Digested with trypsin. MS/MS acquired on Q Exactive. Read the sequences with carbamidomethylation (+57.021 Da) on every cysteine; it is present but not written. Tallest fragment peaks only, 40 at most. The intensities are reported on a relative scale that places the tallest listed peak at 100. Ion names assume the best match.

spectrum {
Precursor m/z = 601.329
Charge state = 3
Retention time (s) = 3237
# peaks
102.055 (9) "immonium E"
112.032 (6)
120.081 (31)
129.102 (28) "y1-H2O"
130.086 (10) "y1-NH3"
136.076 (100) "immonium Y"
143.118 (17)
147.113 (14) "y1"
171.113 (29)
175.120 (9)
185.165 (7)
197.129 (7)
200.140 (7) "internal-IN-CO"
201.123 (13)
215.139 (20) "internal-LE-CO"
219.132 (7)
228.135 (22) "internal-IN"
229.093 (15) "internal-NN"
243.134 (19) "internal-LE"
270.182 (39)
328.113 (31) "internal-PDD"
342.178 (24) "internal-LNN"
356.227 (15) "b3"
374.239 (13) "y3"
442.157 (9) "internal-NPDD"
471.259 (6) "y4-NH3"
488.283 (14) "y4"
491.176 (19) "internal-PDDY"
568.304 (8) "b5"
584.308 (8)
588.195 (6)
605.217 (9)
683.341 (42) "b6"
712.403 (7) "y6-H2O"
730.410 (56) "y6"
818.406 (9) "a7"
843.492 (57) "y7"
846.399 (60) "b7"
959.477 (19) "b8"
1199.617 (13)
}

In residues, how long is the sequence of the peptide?
15 residues in total.

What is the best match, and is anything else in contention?
1. KINPDDYILELNNIK, confident

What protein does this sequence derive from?
Oligopeptide/dipeptide ABC transporter ATP-binding protein (TPE_2510, S5ZQP8, Treponema pedis), residues 7 to 21.

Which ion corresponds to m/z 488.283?
The peak at m/z 488.283 is y4: the last 4 residues (NNIK), charge 1+.

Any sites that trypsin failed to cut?
Yes, 1: after K1.